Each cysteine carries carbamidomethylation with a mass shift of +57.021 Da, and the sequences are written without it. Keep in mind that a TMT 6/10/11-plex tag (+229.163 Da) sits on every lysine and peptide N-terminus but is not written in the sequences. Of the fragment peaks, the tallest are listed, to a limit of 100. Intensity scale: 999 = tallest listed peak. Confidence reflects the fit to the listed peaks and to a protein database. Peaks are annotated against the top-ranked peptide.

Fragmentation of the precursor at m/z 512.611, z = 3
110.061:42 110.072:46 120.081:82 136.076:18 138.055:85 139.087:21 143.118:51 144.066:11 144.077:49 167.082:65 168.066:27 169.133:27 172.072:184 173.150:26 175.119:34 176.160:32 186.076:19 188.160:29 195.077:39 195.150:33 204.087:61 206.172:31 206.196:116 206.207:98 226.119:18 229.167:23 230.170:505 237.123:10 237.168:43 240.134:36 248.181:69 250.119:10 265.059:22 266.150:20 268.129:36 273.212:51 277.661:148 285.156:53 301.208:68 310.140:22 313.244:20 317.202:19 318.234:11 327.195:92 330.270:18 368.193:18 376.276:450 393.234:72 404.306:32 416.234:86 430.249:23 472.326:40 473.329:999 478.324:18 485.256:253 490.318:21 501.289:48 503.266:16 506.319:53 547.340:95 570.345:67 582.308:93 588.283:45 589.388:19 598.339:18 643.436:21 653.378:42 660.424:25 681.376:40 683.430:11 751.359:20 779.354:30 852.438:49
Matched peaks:
m/z 376.276: y1 +K
m/z 473.329: y2 +P
m/z 237.168: y2++
m/z 643.436: y4 +GL
m/z 301.208: b1 +A
m/z 416.234: b2 +D
m/z 779.354: b5 +S[+79.9663]PV
m/z 485.256: b3-H3PO4
m/z 582.308: b4-H3PO4
m/z 681.376: b5-H3PO4
m/z 852.438: b7-H3PO4
m/z 273.212: a1
m/z 751.359: a5
m/z 144.077: int. NG-CO
m/z 172.072: int. NG
m/z 265.059: int. S[+79.9663]P
m/z 285.156: int. NGL
m/z 368.193: int. PVNG
m/z 230.170: cleaved tag
Matches:
1. ADS[+79.9663]PVNGLPK 99%
Chemical formula: C59[13C]8H113N14[15N]2O22P; Explained intensity: 58%; From protein: Cyclin-L2 (CCNL2, Q96S94); Residues: 367-376; Stretches of unproven order: S3-V5, G7-L8

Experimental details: The biological source of the sample is Homo sapiens. Sample conditions: strain: MCF-7; material: cells; mixed conditions: estrogen; estrogen plus rapamycin. Data acquired on Q Exactive.